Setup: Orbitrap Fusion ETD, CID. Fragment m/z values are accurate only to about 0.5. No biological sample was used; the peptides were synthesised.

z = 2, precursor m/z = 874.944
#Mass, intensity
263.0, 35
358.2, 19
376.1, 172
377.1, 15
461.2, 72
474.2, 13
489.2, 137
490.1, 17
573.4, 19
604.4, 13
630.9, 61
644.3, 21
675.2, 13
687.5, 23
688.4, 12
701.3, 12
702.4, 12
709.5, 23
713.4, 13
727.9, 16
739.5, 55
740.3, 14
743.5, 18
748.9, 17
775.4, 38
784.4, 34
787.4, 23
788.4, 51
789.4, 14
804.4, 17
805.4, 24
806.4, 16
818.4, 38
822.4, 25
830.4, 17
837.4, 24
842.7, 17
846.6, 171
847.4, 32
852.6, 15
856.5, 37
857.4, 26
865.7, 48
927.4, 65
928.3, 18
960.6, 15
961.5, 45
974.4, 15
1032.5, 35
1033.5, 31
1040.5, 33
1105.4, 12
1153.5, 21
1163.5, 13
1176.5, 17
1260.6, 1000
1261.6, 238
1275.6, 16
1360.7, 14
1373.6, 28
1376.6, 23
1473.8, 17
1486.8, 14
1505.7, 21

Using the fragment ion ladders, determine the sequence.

The precursor appears at m/z 874.944 with charge 2+; its neutral mass is 1747.873 Da.

In the y series, reading runs from the C-terminus and begins at water plus a proton (19.018):
y 474.2: +455.2 = unidentified residues
y 644.3: +170.1 = perhaps A + V, or G + L/I (order unknown)
y 775.4: +131.1 = M
y 961.5: +186.1 = perhaps W, or A + D, or E + G, or S + V (order unknown)
y 1032.5: +71.0 = A
y 1260.6: +228.1 = perhaps D + L/I, or E + V, or M + P, or N + N (order unknown)
y 1373.6: +113.0 = L/I
Whole peptide (MH+) minus the last y ion: 375.3 = unidentified residues

b-ion ladder, read starting at the N-terminus, from a single proton (1.007):
b2 263.0: +262.0 = perhaps D + F, or D + M(+15.99), or M + M, or V + Y (order unknown)
b3 376.1: +113.1 = L/I
b4 489.2: +113.1 = L/I
b 788.4: +299.2 = perhaps L/I + W (order unknown)
b 974.4: +186.0 = perhaps W, or A + D, or E + G, or S + V (order unknown)
b 1105.4: +131.0 = M
b 1176.5: +71.1 = A
b 1275.6: +99.1 = V
b 1376.6: +101.0 = T
b 1505.7: +129.1 = E
Step from the last b ion to MH+ less water: 225.2 = perhaps K/Q + P (order unknown)

That gives {262.0}LL{228.1}A{186.0}MAVTE{225.2}; these steps do not settle the rest. Mass does not tell L from I, so L stands for either.

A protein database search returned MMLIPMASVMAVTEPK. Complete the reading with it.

262.0 = MM (calculated 262.081)
228.1 = PM (calculated 228.093)
186.0 = SV (calculated 186.100)
225.2 = PK (calculated 225.148)
Total: 1747.874 Da calculated, 1747.873 Da from the precursor.

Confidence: very high
Ions assigned: {"b2": 263.0, "b3": 376.1, "b3 isotope": 377.1, "a4": 461.2, "y4": 474.2, "b4": 489.2, "b4 isotope": 490.1, "y12(2+)": 630.9, "y6": 644.3, "y13(2+)": 687.5, "y7": 775.4, "b7": 788.4, "b7 isotope": 789.4, "y8-H2O": 856.5, "y9": 961.5, "b9": 974.4, "y10": 1032.5, "b10": 1105.4, "b11": 1176.5, "y12": 1260.6, "y12 isotope": 1261.6, "b12": 1275.6, "y13": 1373.6, "b13": 1376.6, "b14": 1505.7}